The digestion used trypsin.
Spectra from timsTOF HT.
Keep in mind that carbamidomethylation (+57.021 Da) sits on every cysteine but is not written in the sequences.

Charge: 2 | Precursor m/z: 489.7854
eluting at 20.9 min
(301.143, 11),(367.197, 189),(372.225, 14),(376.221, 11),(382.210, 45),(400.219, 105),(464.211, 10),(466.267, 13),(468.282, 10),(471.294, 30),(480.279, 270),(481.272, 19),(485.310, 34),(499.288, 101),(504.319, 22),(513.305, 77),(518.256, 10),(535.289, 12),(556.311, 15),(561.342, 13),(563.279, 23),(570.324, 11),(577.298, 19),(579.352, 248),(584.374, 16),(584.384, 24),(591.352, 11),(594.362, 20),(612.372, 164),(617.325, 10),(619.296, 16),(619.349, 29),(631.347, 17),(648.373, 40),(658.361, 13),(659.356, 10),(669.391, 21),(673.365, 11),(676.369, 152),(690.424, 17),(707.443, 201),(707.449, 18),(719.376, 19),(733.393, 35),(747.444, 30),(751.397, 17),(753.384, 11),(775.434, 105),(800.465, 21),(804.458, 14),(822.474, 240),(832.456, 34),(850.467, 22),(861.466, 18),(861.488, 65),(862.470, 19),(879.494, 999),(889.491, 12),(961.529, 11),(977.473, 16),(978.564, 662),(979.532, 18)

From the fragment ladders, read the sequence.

Precursor m/z 489.7854 at 2+ works out to 977.556 Da neutral mass.

The y ladder begins at 19.018 (water plus a proton) and is read from the C-terminus:
y? 367.197: +348.179 = residues not identified by this step
y? 480.279: +113.082 = L/I
y? 579.352: +99.073 = V
y? 707.443: +128.091 = K
y? 822.474: +115.031 = D
y? 879.494: +57.020 = G
Delta mass, final y ion to intact peptide (MH+): 99.07 = V

b ladder, read from the N-terminal end, beginning with a proton (1.007):
b? 400.219: +399.212 = residues not identified by this step
b? 499.288: +99.069 = V
b? 612.372: +113.084 = L/I
b? 775.434: +163.062 = Y
b? 832.456: +57.022 = G
Last b ion to MH+ minus water: 128.10 = K

The matched sequence, VGDKVLYGK, has a theoretical mass of 977.555 Da. The mass differences alone cannot distinguish L from I.

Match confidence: 0.99
Peak labels:
mz,ion
367.197,y3+
372.225,a4+
376.221,internal VLY
382.210,b4-H2O+
400.219,b4+
471.294,a5+
480.279,y4+
481.272,p-NH3++
499.288,b5+
504.319,internal KVLY
579.352,y5+
584.374,a6+
594.362,b6-H2O+
612.372,b6+
690.424,y6-NH3+
707.443,y6+
747.444,a7+
775.434,b7+
804.458,y7-H2O+
822.474,y7+
832.456,b8+
861.488,y8-H2O+
862.470,y8-NH3+
879.494,y8+
978.564,p+